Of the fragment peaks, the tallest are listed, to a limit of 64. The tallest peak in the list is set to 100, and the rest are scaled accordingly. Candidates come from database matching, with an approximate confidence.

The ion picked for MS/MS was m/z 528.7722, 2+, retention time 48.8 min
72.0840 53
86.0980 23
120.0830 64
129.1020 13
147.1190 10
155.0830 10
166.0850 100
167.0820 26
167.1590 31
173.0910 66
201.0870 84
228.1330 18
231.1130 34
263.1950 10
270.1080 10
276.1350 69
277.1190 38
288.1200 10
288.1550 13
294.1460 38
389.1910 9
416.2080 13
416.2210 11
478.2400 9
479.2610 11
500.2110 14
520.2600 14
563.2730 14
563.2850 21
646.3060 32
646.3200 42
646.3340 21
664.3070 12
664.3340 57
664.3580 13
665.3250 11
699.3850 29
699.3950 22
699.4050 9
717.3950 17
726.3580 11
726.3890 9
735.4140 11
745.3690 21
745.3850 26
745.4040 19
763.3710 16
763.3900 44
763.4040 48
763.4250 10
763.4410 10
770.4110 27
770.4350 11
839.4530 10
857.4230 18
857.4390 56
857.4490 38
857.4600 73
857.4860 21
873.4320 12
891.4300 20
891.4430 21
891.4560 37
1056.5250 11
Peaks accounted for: 166.09 = y1, 294.15 = y2, 416.21 = b4, 563.29 = b5, 664.33 = b6, 763.40 = b7, 891.46 = b8, 276.14 = y2-H2O, 277.12 = y2-NH3, 646.32 = b6-H2O, 745.39 = b7-H2O, 873.43 = b8-H2O, 520.26 = precursor-NH3++, 270.11 = int EGT-H2O, 288.12 = int EGT, 120.08 = imm F
Call: KEGTFTVQF, probability 99%
Modified residues: none; Formula: C49H73N11O15; Error: +1.0 ppm; Intensity explained: 36%; Cleavages seen: 5 of 8; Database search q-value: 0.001; Protein match: PHD finger protein 20-like protein 1 (PHF20L1, A8MW92); Location: 112-120; Organism: Homo sapiens; Order taken from the database: K1-T4

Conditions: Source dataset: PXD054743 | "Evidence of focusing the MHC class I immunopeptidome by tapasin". The sample was sourced from Homo sapiens. Experimental condition: strain: LCL 721.220; material: B-lymphoblast cell line; genotype: HLA-B*44:05 W147A mutant with tapasin; extract: MHC class I immunoaffinity purified peptides, acid eluted; fraction: 1. The workflow contained no protease digestion step. Instrument = TripleTOF 5600.